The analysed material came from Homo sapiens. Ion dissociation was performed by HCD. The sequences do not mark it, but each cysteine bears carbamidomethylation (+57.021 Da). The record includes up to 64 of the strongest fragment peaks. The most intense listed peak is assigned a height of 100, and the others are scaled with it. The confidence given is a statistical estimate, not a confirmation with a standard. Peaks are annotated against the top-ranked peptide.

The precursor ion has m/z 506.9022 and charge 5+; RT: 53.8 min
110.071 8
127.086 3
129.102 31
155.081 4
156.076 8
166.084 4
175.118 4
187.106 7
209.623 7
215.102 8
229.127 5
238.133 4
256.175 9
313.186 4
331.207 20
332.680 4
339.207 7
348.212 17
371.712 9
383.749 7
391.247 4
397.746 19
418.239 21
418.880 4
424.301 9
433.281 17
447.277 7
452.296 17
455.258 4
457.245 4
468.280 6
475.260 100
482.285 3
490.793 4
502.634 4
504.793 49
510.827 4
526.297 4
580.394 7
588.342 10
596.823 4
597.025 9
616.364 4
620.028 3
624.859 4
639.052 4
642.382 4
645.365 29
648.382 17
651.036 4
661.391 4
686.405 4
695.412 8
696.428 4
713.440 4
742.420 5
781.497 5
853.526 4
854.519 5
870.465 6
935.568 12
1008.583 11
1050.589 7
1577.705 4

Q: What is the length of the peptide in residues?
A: 25 residues in total.

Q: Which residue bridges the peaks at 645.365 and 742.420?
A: Gap of 97.055 observed, consistent with residue mass 97.053 for proline (P).

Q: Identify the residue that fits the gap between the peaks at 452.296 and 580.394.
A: Gap of 128.098 observed, consistent with residue mass 128.095 for lysine (K).

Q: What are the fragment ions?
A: 175.118 y1+, 331.207 y3+, 418.239 y4+, 209.623 y4++, 475.260 y5+, 238.133 y5++, 588.342 y6+, 645.365 y7+, 742.420 y8+, 371.712 y8++, 651.036 y20+++, 256.175 b2+, 452.296 b4+, 580.394 b5+, 695.412 b6+, 348.212 b6++, 397.746 b7++, 447.277 b8++, 1008.583 b9+, 504.793 b9++, 597.025 b17+++, 648.382 b19+++, 457.245 y5-H2O+, 229.127 y5-H2O++, 661.391 y14-NH3++, 339.207 b6-H2O++, 424.301 a4+, 127.086 int. GP-CO, 155.081 int. GP, 187.106 int. DV-CO, 215.102 int. DV, 313.186 int. PSK

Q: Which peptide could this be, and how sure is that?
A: RVPVKDVVDPSKVKIAGPGLGSGVR
Match probability: 99%

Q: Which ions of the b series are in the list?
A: b2, b4, b5, b6, b7, b8, b9, b17 and b19.